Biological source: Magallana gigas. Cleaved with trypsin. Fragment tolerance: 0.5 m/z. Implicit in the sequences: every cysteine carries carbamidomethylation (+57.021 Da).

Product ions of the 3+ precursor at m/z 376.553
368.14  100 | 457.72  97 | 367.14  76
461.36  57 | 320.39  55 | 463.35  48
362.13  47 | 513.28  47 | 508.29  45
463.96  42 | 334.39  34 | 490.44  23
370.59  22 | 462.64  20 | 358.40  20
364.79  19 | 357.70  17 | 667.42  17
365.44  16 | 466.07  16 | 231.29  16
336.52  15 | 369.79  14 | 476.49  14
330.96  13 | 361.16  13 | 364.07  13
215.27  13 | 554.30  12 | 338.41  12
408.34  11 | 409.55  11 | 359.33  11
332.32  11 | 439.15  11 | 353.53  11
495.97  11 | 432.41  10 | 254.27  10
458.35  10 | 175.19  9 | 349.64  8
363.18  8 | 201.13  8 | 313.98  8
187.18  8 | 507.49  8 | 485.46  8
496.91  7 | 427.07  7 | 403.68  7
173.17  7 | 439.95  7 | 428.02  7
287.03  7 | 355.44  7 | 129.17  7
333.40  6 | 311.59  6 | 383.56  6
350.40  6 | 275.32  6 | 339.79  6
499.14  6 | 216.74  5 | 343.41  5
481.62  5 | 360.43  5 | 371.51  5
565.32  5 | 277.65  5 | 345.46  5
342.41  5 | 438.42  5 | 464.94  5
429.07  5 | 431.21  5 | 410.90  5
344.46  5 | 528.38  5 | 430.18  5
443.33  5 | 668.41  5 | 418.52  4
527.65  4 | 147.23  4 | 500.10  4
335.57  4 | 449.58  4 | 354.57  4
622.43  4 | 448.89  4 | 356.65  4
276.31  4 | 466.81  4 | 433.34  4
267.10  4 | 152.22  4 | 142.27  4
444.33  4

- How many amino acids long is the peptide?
  The peptide is 11 residues long.

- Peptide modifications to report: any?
  No modifications to list.

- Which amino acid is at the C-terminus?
  Lysine, i.e. K.

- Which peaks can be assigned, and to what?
  y1: 147.23
y3: 275.32
y4: 362.13
y5: 461.36
y5++: 231.29
y7++: 336.52
b5: 554.30
b6: 667.42
b6++: 334.39
y2-NH3: 187.18
y4 isotope: 363.18
b6 isotope: 668.41

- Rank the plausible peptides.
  {"KAQEPIVSAGK": "99%"}

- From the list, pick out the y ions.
  y1, y3, y4, y5 and y7.

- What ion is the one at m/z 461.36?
  The ion y5 accounts for m/z 461.36: the last 5 residues (VSAGK), charge 1+.